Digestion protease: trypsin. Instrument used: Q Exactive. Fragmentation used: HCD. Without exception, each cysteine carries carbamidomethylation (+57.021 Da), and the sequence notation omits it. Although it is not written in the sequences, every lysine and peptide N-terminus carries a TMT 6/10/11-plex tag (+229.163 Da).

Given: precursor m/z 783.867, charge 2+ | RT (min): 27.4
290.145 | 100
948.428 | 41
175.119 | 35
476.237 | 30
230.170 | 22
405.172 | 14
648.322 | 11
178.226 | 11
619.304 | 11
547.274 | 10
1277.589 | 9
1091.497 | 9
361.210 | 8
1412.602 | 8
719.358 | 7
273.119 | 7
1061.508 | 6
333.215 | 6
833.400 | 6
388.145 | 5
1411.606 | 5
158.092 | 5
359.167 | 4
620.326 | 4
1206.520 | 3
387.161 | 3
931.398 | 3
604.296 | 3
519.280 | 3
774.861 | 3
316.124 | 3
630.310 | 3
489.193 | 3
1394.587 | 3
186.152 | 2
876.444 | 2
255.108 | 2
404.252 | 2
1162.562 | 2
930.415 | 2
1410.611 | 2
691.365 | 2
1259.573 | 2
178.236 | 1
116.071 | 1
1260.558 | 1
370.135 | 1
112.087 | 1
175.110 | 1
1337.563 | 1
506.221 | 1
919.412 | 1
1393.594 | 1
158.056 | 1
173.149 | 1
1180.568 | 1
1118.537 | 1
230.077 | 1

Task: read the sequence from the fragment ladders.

The precursor ion at m/z 783.867 carries charge 2+, so its neutral mass is 1565.719 Da.

y series read C-terminus first; origin at water plus a proton (19.018):
y1 175.119: +156.101 = R
y2 290.145: +115.026 = D
y3 405.172: +115.027 = a mass that would fit D
y4 506.221: +101.049 = T
y5 619.304: +113.083 = L/I
y? 919.412: +300.108 = a gap, perhaps H + Y, or N + W
y? 1091.497: +172.085 = a gap, perhaps A + T
y? 1206.520: +115.023 = D
Last y ion to MH+: 360.21 = M with the terminal +229.16

b ladder, read from the N-terminal end, beginning with a proton (1.007):
b1 361.210: +360.203 = M with the terminal +229.16
b2 476.237: +115.027 = D
b3 547.274: +71.037 = A
b4 648.322: +101.048 = T
b5 719.358: +71.036 = A
b6 833.400: +114.042 = N
b7 948.428: +115.028 = D
b8 1061.508: +113.080 = L/I
b9 1162.562: +101.054 = T
b10 1277.589: +115.027 = a mass that would fit D
Difference between MH+ less water and the last b ion: 271.13 = a gap, perhaps D + R

The steps fix MDATANDLT<115.027>DR, where a mass stands for residues that they leave open. L = Leu or Ile.

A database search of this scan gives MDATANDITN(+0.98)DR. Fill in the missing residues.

N(+0.98) weighs 115.027, for the gap of 115.027.
The peptide's calculated mass is 1565.719 Da.

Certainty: high
Identified fragments: Imm-R-NH3 = 112.09 | y_1-NH3 = 158.09 | y_1 = 175.12 | ND internal = 230.08 | tag ion = 230.17 | y_2-NH3 = 273.12 | y_2 = 290.15 | a_1 = 333.22 | b_1 = 361.21 | y_3-H2O = 387.16 | y_3-NH3 = 388.15 | y_3 = 405.17 | b_2 = 476.24 | y_4-NH3 = 489.19 | y_4 = 506.22 | a_3 = 519.28 | b_3 = 547.27 | y_5 = 619.30 | a_4 = 620.33 | b_4-H2O = 630.31 | b_4 = 648.32 | a_5 = 691.37 | b_5 = 719.36 | precursor-H2O(2+) = 774.86 | b_6 = 833.40 | y_8 = 919.41 | b_7-H2O = 930.42 | b_7-NH3 = 931.40 | b_7 = 948.43 | b_8 = 1061.51 | y_10 = 1091.50 | b_9 = 1162.56 | y_11 = 1206.52 | b_10-H2O = 1259.57 | b_10-NH3 = 1260.56 | b_10 = 1277.59